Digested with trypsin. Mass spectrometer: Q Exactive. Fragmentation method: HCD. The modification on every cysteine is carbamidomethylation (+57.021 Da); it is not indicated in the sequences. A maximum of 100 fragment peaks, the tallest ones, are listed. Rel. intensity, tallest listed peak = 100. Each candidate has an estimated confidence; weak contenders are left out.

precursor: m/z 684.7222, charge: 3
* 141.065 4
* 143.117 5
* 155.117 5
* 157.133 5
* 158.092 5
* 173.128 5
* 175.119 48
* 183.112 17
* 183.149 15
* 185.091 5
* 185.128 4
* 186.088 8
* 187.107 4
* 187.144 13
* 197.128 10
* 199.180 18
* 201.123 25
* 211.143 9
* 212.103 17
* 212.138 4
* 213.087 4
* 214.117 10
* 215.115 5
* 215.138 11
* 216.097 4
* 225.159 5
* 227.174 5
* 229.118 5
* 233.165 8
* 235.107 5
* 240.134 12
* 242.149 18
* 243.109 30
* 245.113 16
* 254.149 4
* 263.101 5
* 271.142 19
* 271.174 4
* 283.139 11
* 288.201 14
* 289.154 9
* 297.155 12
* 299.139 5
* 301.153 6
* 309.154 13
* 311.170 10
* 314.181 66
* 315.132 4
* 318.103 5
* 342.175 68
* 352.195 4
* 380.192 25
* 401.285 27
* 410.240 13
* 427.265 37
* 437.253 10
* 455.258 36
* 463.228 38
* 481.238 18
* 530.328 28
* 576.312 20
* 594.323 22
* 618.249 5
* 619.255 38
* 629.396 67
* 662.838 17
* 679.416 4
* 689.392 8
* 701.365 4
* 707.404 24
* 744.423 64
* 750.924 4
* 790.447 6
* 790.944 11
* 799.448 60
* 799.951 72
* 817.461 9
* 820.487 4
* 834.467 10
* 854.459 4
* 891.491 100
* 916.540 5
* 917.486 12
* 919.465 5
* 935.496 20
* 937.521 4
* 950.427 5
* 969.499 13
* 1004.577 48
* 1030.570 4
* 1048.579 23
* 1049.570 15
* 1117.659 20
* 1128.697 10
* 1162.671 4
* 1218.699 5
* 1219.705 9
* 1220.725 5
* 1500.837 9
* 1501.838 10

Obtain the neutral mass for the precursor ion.
Neutral mass = 3 × (m/z − 1.00728) = 2051.145 Da.

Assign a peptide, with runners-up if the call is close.
GAGGVIPPNATLIFDVELLR, near certain, 99%

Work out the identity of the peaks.
y7 (891.491), y14^2+ iso1 (799.951), b5 (342.175), y5 (629.396), a5 (314.181), y6 (744.423), y14^2+ (799.448), y8 (1004.577), y1 (175.119), a6 (427.265), b6 (455.258), b4 (243.109), y4 (530.328), y3 (401.285), internal VE-28 (201.123), internal PPNA (380.192), b12 (1048.579), internal PPNATL (594.323), b11 (935.496), y9 (1117.659), internal LI-28 (199.180), internal PPNAT (481.238), internal PN (212.103), internal IP-28 (183.149), y2 (288.201), internal TL-28 (187.144), internal PPN (309.154), b11-18 (917.486), internal TL (215.138), internal PNA (283.139), y13 iso1 (1501.838), b6-18 (437.253), internal TL-18 (197.128), internal GGV (214.117), internal IP (211.143), y13 (1500.837), b3 (186.088), y14-18^2+ (790.447), a3 (158.092), internal FD (263.101), y10 (1218.699), internal LI (227.174), internal VE (229.118), internal FD-28 (235.107), a4 (215.115), y2-17 (271.174), y13^2+ (750.924), b12-18 (1030.570)

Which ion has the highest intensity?
m/z 891.491 is labelled y7, which refers to the last 7 residues (FDVELLR), charge 1+.

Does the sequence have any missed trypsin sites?
None present.